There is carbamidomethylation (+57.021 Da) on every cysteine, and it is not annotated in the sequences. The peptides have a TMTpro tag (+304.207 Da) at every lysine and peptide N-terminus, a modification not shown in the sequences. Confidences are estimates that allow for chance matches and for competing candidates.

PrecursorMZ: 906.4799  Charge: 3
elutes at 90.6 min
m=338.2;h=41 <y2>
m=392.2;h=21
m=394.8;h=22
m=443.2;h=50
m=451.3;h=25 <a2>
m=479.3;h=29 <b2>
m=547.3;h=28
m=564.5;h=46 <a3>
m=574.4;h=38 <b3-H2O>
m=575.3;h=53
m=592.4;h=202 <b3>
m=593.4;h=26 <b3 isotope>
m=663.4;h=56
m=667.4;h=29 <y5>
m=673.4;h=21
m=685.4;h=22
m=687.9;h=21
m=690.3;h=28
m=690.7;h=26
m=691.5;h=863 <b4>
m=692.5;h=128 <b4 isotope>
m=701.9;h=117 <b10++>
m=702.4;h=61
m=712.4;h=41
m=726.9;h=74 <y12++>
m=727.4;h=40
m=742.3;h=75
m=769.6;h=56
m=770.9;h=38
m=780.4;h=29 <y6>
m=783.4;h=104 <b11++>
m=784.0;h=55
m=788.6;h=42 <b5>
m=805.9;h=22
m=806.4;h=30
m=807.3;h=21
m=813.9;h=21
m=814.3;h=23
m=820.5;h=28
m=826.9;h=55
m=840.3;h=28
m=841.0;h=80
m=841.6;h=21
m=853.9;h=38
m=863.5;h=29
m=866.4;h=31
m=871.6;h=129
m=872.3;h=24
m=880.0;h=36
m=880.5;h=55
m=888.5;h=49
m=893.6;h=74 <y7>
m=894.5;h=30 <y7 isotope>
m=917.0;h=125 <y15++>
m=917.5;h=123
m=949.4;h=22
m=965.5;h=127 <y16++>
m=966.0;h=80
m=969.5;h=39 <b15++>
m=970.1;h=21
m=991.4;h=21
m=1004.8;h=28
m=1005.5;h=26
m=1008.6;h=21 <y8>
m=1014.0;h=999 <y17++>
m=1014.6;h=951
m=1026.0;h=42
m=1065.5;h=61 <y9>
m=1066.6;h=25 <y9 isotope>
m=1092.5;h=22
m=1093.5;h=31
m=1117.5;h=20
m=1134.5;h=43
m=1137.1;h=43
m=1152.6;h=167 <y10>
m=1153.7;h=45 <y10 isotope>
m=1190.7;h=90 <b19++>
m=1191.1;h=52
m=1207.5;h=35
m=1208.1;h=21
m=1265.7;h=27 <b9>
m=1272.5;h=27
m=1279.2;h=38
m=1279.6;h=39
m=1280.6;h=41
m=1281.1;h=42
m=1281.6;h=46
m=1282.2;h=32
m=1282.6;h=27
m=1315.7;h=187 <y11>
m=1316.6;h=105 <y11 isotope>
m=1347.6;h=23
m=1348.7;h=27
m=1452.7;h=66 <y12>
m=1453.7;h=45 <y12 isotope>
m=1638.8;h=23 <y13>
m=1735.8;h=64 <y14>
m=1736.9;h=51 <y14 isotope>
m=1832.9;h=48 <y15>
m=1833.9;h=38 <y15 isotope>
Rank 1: SSLVPPPPWHYSGDLLTVEYR, probability 99%
Modifications: only the fixed ones | Calculated mass: 2716.4185 Da | Precursor mass error: -0.2 ppm | Explained intensity: 56% | Bonds covered: 16 of 20 | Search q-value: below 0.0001 | Order not shown by the fragments: S1-S2, T17-E19, Y20-R21

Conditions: Sample origin: Streptomyces formicae. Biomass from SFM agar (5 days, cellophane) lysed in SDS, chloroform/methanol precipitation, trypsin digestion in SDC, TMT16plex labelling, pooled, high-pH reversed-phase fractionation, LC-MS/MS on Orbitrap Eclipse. The protease here was trypsin. Spectra were recorded on Orbitrap Eclipse using CID fragmentation. Fragment masses are of low resolution, good to about 0.5 m/z.